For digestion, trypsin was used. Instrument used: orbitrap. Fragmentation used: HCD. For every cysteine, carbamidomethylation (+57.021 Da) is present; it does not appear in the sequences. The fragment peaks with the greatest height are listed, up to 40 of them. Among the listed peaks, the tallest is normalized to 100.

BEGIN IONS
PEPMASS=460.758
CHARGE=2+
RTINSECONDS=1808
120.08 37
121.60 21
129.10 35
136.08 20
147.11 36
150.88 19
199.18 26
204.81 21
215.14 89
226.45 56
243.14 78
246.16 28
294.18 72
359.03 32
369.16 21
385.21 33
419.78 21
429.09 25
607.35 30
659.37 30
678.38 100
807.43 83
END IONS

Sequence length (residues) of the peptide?
Residues: 8.

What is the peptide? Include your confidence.
  IEAALEFK: 0.99

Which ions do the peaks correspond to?
120.08 immonium F, 129.10 y1-H2O, 147.11 y1, 215.14 a2, 243.14 b2, 294.18 y2, 385.21 b4, 607.35 y5, 678.38 y6, 807.43 y7

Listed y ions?
y1, y2, y5, y6 and y7.

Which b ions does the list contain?
b2 and b4.

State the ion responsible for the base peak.
m/z 678.38 represents y6, namely the last 6 residues (AALEFK), charge 1+.